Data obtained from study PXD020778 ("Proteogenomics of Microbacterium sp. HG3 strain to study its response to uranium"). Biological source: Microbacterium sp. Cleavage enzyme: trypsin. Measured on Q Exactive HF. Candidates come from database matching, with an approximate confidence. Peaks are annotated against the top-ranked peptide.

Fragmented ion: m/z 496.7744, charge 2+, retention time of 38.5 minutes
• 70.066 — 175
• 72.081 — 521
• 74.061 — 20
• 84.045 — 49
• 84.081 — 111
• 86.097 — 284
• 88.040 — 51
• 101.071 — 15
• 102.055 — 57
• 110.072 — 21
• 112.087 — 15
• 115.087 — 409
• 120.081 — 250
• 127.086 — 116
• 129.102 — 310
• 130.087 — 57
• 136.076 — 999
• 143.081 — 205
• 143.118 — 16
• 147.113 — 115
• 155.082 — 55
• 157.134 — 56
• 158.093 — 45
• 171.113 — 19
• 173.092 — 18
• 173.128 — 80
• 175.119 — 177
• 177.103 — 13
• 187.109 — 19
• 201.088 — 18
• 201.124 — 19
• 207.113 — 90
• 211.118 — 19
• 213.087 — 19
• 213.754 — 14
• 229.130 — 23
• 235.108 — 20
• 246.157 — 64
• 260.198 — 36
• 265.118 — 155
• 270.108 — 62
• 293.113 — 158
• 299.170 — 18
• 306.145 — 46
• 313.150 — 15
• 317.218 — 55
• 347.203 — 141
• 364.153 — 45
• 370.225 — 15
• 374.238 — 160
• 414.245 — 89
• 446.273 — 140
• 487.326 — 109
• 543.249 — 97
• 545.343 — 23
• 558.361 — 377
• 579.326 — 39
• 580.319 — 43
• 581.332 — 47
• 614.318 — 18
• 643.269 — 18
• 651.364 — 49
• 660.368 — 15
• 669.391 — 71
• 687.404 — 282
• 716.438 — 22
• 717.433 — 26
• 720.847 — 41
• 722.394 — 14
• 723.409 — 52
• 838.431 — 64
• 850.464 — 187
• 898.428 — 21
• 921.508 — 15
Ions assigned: 147.113 [y1 +K]; 260.198 [y2 +L]; 317.218 [y3 +G]; 374.238 [y4 +G]; 487.326 [y5 +L]; 558.361 [y6 +A]; 687.404 [y7 +E]; 850.464 [y8 +Y]; 921.508 [y9 +A]; 143.081 [b2 +AA]; 306.145 [b3 +Y]; 129.102 [y1-18]; 130.087 [y1-17]; 669.391 [y7-18]; 115.087 [a2]; 143.118 [internal-LG-28]; 171.113 [internal-LG]; 173.092 [internal-EA-28]; 201.088 [internal-EA]; 207.113 [internal-AY-28]; 235.108 [internal-AY]; 265.118 [internal-YE-28]; 293.113 [internal-YE]; 299.170 [internal-ALGG]; 364.153 [internal-AYE]; 84.045 [imm E-18]; 84.081 [imm K-17]; 86.097 [imm L/I]; 102.055 [imm E]; 136.076 [imm Y]
Shortlist:
1. AAYEALGGLK - 99%
Mods: none; Formula: C45H73N11O14; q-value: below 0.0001; Neutral mass: 991.534 Da